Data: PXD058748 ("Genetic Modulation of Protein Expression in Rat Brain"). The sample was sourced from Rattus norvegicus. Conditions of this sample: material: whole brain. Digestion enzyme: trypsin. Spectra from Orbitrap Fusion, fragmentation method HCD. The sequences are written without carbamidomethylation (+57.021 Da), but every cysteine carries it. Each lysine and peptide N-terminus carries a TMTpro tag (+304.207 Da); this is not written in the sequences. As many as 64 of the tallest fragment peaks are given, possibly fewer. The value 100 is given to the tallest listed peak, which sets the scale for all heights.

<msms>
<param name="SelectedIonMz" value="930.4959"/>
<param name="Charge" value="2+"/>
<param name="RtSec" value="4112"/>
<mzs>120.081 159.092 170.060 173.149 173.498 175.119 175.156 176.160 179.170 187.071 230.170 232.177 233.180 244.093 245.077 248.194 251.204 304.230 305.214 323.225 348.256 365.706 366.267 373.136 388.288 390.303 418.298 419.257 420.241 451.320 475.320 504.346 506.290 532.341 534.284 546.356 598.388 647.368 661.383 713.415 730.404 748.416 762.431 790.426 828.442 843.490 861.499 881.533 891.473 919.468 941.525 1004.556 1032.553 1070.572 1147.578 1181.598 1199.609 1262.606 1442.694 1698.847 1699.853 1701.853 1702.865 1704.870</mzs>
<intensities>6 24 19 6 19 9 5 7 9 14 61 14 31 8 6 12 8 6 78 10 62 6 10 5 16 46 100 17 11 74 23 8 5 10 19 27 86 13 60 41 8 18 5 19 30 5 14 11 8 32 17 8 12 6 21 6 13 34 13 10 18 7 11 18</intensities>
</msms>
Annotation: 451.320 y1 | 598.388 y2 | 713.415 y3 | 828.442 y4 | 941.525 y5 | 1070.572 y6 | 1199.609 y7 | 1442.694 y10 | 418.298 b1 | 475.320 b2 | 546.356 b3 | 661.383 b4 | 790.426 b5 | 919.468 b6 | 1032.553 b7 | 1147.578 b8 | 1262.606 b9 | 1181.598 y7-H2O | 390.303 a1 | 762.431 a5 | 891.473 a6 | 1004.556 a7 | 187.071 internal AD | 244.093 internal GAD | 245.077 internal DE | 373.136 internal GADE | 120.081 Imm-F | 305.214 intact tag
Assignment: IGADEEIDDFK 99%
Modified residues: only the fixed ones
Calculated mass: 1858.9810 Da
Precursor error: -2.0 ppm
Share of listed intensity explained: 60%
Source protein: Peptidyl-prolyl cis-trans isomerase (Ppil4, D4AEG3)
Position in protein: 191-201
Observed mass: 1858.977 Da
Order taken from the database: none